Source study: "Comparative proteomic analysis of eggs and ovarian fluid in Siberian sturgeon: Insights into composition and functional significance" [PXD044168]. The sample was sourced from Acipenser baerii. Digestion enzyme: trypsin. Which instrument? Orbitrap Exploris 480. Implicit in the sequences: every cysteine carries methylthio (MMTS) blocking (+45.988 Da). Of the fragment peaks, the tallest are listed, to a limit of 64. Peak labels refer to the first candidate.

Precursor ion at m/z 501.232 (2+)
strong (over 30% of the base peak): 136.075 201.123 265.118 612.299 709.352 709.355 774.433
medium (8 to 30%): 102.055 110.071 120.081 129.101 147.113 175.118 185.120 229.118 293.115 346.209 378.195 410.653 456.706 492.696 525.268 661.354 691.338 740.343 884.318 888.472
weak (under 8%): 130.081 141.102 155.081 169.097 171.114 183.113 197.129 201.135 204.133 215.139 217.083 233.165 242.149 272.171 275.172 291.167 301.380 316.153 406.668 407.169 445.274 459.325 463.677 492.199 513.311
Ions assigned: 136.075 (imm Y) | 265.118 (a2) | 612.299 (y6) | 709.352 (y7) | 129.101 (y1-18) | 120.081 (imm F) | 525.268 (y5) | 147.113 (y1) | 102.055 (imm E) | 293.115 (b2) | 378.195 (y4) | 691.338 (y7-18) | 291.167 (y3)
Best match: YEPSFSGSK
Estimated confidence: 99%
Other possibilities: nothing close
PTMs: none
Formula: C45H64N10O16
Backbone bonds with an ion: 6 of 8
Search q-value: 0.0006